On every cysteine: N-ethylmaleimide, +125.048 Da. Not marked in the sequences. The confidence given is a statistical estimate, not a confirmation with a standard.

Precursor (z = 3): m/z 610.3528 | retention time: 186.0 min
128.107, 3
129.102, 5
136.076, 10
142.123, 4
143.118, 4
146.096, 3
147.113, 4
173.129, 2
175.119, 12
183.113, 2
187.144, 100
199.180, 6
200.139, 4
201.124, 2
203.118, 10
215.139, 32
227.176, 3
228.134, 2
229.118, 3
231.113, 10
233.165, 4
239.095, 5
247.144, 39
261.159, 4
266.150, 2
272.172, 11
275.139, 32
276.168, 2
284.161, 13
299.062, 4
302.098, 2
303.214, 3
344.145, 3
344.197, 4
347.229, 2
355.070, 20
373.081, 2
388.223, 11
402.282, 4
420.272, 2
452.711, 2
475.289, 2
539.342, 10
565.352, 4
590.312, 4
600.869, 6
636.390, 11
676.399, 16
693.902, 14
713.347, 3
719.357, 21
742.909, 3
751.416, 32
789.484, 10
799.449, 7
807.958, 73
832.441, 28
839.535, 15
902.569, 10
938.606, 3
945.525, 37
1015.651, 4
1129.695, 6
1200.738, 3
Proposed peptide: TILDDAANLLIHHVKR, 99%
PTMs: none | Matched intensity: 54% | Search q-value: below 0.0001 | Order taken from the database: T1-I2
Peak annotations:
m/z 175.119: y1+
m/z 187.144: a2+
m/z 199.180: internal IL-CO
m/z 200.139: internal NL-CO
m/z 201.124: internal LD-CO
m/z 215.139: b2+
m/z 227.176: internal IL
m/z 228.134: internal NL
m/z 229.118: internal LD
m/z 302.098: internal DDA
m/z 303.214: y2+
m/z 344.145: internal LDD
m/z 402.282: y3+
m/z 539.342: y4+
m/z 565.352: y9++
m/z 600.869: y10++
m/z 636.390: y11++
m/z 676.399: y5+
m/z 693.902: y12++
m/z 742.909: y13-NH3++
m/z 751.416: y13++
m/z 789.484: y6+
m/z 799.449: y14-NH3++
m/z 807.958: y14++
m/z 902.569: y7+
m/z 1015.651: y8+
m/z 1129.695: y9+
m/z 1200.738: y10+

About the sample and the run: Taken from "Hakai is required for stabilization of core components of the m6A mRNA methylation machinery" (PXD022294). The analysed material came from Drosophila melanogaster. Recorded for this sample: strain: S2R+; material: cells; genotype: control knockdown (lacZ dsRNA). The peptides result from digestion with trypsin. Note that the data were acquired on Q Exactive Plus with HCD fragmentation.